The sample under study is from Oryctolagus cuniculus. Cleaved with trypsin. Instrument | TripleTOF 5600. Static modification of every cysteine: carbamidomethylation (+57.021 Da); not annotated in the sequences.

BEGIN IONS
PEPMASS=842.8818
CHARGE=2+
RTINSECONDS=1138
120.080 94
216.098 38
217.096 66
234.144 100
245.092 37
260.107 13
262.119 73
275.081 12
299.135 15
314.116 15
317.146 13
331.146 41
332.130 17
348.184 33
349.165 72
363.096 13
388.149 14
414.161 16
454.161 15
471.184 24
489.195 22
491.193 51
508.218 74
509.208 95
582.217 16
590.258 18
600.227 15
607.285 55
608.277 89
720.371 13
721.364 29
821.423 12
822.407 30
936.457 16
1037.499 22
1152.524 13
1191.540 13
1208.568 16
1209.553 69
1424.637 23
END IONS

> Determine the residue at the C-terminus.
Lysine, i.e. K.

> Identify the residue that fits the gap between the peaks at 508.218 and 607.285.
A difference of 99.067 is observed; it matches valine (V), residue mass 99.068.

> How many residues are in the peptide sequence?
15 residues in total.

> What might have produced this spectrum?
FNSQGDTNTIVCNSK
Match probability: 99%

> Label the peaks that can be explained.
234.144	y2+
348.184	y3+
508.218	y4+
607.285	y5+
720.371	y6+
821.423	y7+
1208.568	y11+
262.119	b2+
491.193	y4-NH3+
590.258	y5-NH3+
1191.540	y11-NH3+
245.092	b2-NH3+
331.146	b3-H2O+
332.130	b3-NH3+
216.098	internal SQ
260.107	internal VC
275.081	internal CN
299.135	internal TNT-H2O
317.146	internal TNT
388.149	internal SQGD
120.080	Imm-F

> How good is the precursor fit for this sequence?
-1.9 ppm, based on a calculated m/z of 842.8834.

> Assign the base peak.
m/z 234.144 is identified as y2+, representing the last 2 residues (SK), charge 1+.

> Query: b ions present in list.
b2.

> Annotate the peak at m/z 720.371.
For m/z 720.371, the assignment is y6+: the last 6 residues (IVCNSK), charge 1+.